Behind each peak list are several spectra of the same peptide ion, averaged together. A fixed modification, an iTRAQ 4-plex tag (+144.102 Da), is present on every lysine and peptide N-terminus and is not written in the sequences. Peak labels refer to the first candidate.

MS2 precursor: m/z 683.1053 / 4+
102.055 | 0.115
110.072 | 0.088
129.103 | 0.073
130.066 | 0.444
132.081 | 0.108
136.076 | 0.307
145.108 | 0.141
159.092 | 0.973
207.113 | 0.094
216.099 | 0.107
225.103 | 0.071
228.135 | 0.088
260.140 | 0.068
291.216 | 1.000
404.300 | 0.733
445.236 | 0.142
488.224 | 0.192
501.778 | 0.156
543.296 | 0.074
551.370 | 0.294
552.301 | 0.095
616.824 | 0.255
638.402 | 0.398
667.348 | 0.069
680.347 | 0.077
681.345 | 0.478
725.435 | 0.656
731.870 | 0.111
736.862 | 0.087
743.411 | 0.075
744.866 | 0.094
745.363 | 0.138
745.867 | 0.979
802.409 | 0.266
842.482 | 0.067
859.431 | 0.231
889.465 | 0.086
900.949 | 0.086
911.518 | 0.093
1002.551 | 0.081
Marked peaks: 291.22 (y1) | 404.30 (y2) | 551.37 (y3) | 638.40 (y4) | 725.44 (y5) | 911.52 (y6) | 488.22 (b3) | 889.47 (b5) | 445.24 (b5(2+)) | 1002.55 (b6) | 501.78 (b6(2+)) | 552.30 (b7(2+)) | 616.82 (b8(2+)) | 681.35 (b9(2+)) | 745.87 (b10(2+)) | 802.41 (b11(2+)) | 859.43 (b12(2+)) | 543.30 (b7-H2O(2+)) | 736.86 (b10-H2O(2+)) | 900.95 (b13-H2O(2+)) | 216.10 (int NT) | 228.14 (int LN) | 102.06 (imm(E)) | 159.09 (imm(W)) | 145.11 (whole tag)
Best match: NNDKEITEEELNTWSSFLK, very high
Molecular formula: C112[13C]9H189N28[15N]3O40
Theoretical neutral mass: 2728.3921 Da
Explained intensity: 81%
Bond coverage: 15 of 18
Order not shown by the fragments: N1-D3, K4-E5

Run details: Sample from Plasmodium falciparum. Fragmented by HCD.